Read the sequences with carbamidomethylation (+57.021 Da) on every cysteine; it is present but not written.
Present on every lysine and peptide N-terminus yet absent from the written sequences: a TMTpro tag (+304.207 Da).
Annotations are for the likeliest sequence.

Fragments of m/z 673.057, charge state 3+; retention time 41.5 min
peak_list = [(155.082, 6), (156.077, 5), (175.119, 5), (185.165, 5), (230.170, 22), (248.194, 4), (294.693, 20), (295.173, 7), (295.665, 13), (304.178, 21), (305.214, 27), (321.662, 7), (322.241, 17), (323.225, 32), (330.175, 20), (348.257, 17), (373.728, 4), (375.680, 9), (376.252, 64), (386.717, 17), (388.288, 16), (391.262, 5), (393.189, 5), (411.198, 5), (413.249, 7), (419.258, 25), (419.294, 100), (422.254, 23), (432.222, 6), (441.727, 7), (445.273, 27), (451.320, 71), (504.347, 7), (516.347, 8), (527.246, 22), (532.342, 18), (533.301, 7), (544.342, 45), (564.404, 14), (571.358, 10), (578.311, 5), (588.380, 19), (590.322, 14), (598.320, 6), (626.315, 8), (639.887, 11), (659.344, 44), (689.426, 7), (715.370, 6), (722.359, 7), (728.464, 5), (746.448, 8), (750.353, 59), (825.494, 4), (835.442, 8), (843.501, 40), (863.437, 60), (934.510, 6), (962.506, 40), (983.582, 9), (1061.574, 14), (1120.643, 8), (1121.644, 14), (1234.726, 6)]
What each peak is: 451.320 is y1; 588.380 is y2; 294.693 is y2^2+; 689.426 is y3; 746.448 is y4; 373.728 is y4^2+; 843.501 is y5; 422.254 is y5^2+; 419.258 is b1; 533.301 is b2; 590.322 is b3; 750.353 is b4; 863.437 is b5; 962.506 is b6; 1061.574 is b7; 571.358 is y2-17; 825.494 is y5-18; 413.249 is y5-18^2+; 391.262 is a1; 722.359 is a4; 835.442 is a5; 934.510 is a6; 393.189 is int. PGTH; 305.214 is tag ion
Suggested sequence: NNGCLVVLPGTHK
Estimated probability: 99%
Alternative assignments: none
PTMs: only the fixed ones
Chemical formula: C76[13C]14H151N21[15N]4O24S
Theoretical neutral mass: 2016.1436 Da
Matched intensity: 42%
From protein: Phytanoyl-CoA dioxygenase, peroxisomal (Phyh, P57093)
Taxon: Rattus norvegicus
Order not fixed by the main ion series: none

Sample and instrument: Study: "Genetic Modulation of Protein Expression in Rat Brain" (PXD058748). Material from Rattus norvegicus was analysed. Sample conditions: material: whole brain. Protease: trypsin. The instrument in this experiment was Orbitrap Fusion; ions were fragmented by HCD.